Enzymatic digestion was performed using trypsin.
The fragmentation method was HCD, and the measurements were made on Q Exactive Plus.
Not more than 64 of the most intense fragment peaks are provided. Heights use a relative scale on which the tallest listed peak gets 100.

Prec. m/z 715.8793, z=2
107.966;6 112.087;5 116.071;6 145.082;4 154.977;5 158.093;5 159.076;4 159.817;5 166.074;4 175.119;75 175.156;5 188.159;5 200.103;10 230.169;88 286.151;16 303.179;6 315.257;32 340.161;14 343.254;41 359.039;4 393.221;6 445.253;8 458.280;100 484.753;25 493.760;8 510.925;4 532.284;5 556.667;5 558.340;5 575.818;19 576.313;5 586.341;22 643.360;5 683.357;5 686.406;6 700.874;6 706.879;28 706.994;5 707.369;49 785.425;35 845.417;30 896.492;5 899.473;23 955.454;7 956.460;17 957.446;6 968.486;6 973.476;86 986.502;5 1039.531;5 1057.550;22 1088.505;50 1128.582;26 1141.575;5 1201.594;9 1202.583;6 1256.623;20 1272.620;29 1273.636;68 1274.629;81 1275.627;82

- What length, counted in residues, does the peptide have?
  A total of 12 residues.

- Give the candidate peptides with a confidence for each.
  [TMT6plex]-LDQGAANSAAQR
P(correct): 99%
Other possibilities: -

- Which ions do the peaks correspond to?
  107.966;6[n/a] 112.087;5[Imm-R-NH3] 116.071;6[n/a] 145.082;4[n/a] 154.977;5[n/a] 158.093;5[y1-NH3] 159.076;4[int. SA] 159.817;5[n/a] 166.074;4[n/a] 175.119;75[y1] 175.156;5[n/a] 188.159;5[n/a] 200.103;10[int. AQ] 230.169;88[cleaved tag] 286.151;16[y2-NH3] 303.179;6[y2] 315.257;32[a1] 340.161;14[n/a] 343.254;41[b1] 359.039;4[n/a] 393.221;6[n/a] 445.253;8[y4] 458.280;100[b2] 484.753;25[n/a] 493.760;8[n/a] 510.925;4[n/a] 532.284;5[y5] 556.667;5[n/a] 558.340;5[a3] 575.818;19[n/a] 576.313;5[n/a] 586.341;22[b3] 643.360;5[b4] 683.357;5[n/a] 686.406;6[n/a] 700.874;6[n/a] 706.879;28[precursor-H2O++] 706.994;5[n/a] 707.369;49[precursor-NH3++] 785.425;35[b6] 845.417;30[y9] 896.492;5[n/a] 899.473;23[b7] 955.454;7[y10-H2O] 956.460;17[y10-NH3] 957.446;6[n/a] 968.486;6[b8-H2O] 973.476;86[y10] 986.502;5[b8] 1039.531;5[b9-H2O] 1057.550;22[b9] 1088.505;50[y11] 1128.582;26[b10] 1141.575;5[n/a] 1201.594;9[n/a] 1202.583;6[n/a] 1256.623;20[b11] 1272.620;29[n/a] 1273.636;68[n/a] 1274.629;81[n/a] 1275.627;82[n/a]

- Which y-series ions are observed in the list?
  y1, y2, y4, y5, y9, y10 and y11.

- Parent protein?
  HlyD family secretion protein (D0Y83_04730, A0A5P6N9F8), residues 123 to 134.